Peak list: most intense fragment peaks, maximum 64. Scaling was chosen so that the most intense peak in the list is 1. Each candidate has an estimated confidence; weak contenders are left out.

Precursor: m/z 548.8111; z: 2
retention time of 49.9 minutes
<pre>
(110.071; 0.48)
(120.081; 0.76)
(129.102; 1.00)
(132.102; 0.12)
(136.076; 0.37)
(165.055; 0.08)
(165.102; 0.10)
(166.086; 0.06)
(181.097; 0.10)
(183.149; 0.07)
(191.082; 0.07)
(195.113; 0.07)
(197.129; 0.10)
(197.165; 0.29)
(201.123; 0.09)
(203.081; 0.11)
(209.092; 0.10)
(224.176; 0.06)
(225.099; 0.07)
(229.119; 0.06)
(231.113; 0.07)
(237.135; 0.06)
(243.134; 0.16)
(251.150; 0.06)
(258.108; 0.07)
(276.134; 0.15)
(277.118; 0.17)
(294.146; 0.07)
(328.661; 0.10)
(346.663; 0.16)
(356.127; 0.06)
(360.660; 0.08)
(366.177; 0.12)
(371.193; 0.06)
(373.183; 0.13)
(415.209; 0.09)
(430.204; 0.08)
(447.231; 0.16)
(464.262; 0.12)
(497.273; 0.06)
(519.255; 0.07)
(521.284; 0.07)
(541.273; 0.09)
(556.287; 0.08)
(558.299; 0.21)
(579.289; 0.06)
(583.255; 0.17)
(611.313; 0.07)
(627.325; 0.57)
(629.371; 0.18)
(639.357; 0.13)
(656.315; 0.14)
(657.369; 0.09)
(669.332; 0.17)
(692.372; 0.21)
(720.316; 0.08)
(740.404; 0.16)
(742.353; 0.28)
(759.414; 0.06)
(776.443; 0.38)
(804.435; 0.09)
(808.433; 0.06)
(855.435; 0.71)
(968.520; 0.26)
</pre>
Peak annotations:
m/z 556.287: y(4)
m/z 627.325: y(5) +A
m/z 742.353: y(6) +D
m/z 855.435: y(7) +L
m/z 968.520: y(8) +I
m/z 224.176: b(2)-H2O
m/z 258.108: internal DAA
m/z 371.193: internal LDAA
m/z 120.081: F immonium
m/z 136.076: Y immonium
ID: KILDAAFRY
Probability: 0.95
Alternative assignments: none in contention
Mods: none
Chemical formula: C52H81N13O13
Calculated monoisotopic mass: 1095.6077 Da
Precursor mass error: -0.0 ppm
Explained intensity: 30%
Backbone bonds with an ion: 5 of 8
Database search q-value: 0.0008
Protein: Leucine-rich repeat-containing protein 31 (LRRC31, Q6UY01)
Residues: 272-280
Observed mass: 1095.608 Da
Order not fixed by the main ion series: A6-Y9

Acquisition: This sample is of Homo sapiens origin. Conditions of this sample: material: lung tumor tissue; clinical group: non-small cell lung carcinoma; extract: MHC class I immunoprecipitation (W6/32), eluted peptides. Sample preparation did not include digestion with a protease. Mass spectrometer used: orbitrap.